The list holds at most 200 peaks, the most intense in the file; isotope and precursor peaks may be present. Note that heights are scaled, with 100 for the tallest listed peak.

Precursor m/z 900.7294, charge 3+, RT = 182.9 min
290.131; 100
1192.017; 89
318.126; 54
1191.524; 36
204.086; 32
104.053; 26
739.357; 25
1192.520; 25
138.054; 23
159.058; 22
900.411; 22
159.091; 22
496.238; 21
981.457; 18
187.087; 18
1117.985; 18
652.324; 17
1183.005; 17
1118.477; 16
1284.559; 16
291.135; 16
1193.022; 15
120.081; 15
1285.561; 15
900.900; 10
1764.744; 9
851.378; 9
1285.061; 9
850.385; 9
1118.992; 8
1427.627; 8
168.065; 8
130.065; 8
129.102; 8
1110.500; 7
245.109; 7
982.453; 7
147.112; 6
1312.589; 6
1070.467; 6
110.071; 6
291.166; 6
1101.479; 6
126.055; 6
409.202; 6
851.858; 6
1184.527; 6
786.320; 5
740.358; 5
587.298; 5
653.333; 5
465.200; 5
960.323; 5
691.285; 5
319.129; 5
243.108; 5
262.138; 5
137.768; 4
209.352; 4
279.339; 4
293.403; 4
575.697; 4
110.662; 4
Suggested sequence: MWFDNQIHEADTTENQSGVSFDK isolated at M+1 90%
Modifications: none
Formula: C116H167N31O42S
Matched intensity: 74%
Protein match: Sodium/potassium-transporting ATPase subunit alpha-1 (ATP1A1, P05023)
Species: Homo sapiens
Neutral mass: 2699.166 Da (M+1 peak)
Assignments: 104.05 M immonium | 110.07 H immonium | 120.08 F immonium | 129.10 y(1)-H2O+ | 147.11 y(1)+ | 159.09 W immonium | 243.11 internal NQ | 245.11 y(2)-NH3+ | 262.14 y(2)+ | 290.13 a(2)+ | 291.14 a(2)+ isotope | 318.13 b(2)+ | 319.13 b(2)+ isotope | 409.20 y(3)+ | 465.20 b(3)+ | 496.24 y(4)+ | 652.32 y(6)+ | 739.36 y(7)+ | 740.36 y(7)+ isotope | 786.32 b(13)-H2O++ | 850.39 y(8)-NH3+ | 981.46 y(9)+ | 982.45 y(9)+ isotope | 1110.50 y(10)+ | 1117.99 y(20)++ | 1118.48 y(20)++ isotope | 1183.01 y(21)-NH3++ | 1191.52 y(21)++ | 1192.02 y(21)++ isotope | 1192.52 y(21)++ 2nd isotope | 1193.02 y(21)++ 3rd isotope | 1284.56 y(22)++ | 1285.06 y(22)++ isotope | 1285.56 y(22)++ 2nd isotope | 1312.59 y(12)+ | 1427.63 y(13)+ | 1764.74 y(16)+

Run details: The specimen is from Homo sapiens. Sample details: fraction: 05. The spectra were recorded with HCD fragmentation.